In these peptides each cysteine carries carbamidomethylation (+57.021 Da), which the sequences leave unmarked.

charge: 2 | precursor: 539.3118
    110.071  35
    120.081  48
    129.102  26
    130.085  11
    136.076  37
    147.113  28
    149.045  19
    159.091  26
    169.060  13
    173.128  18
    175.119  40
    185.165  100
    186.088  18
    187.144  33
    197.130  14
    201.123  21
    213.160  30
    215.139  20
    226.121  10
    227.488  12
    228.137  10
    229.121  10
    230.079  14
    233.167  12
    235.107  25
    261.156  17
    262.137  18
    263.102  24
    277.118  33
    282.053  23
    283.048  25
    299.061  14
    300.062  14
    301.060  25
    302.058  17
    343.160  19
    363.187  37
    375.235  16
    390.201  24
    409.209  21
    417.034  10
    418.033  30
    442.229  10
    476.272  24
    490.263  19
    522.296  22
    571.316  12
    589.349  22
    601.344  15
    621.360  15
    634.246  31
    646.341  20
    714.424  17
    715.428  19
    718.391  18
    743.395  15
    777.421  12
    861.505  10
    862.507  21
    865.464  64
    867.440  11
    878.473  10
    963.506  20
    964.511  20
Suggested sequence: VIFEIISEK - firm, 99%
Mods: none | Chemical formula: C51H84N10O15 | Monoisotopic mass: 1076.6118 Da | Error: -2.5 ppm | Bonds covered: 6 of 8 | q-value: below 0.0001 | From protein: Epiplakin 1 (EPPK1, A0A3Q1LMV9) | Residues: 2155-2163 | Observed mass: 1076.609 Da | Residues whose order the peaks leave open: V1-I2, S7-E8
Assigned peaks:
mz,ion
120.081,imm. F
129.102,y1-H2O
130.085,y1-NH3
147.113,y1
185.165,a2
213.160,b2
363.187,y3
390.201,internal IFE
476.272,y4
589.349,y5
715.428,b6
718.391,y6
865.464,y7

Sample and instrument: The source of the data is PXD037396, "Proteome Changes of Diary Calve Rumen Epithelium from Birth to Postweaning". Origin (species): Bos taurus. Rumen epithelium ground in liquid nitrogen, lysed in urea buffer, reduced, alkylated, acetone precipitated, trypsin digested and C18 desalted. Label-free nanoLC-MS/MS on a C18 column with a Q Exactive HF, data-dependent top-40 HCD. Digested with trypsin. Fragment spectra were generated by HCD and measured on Q Exactive HF.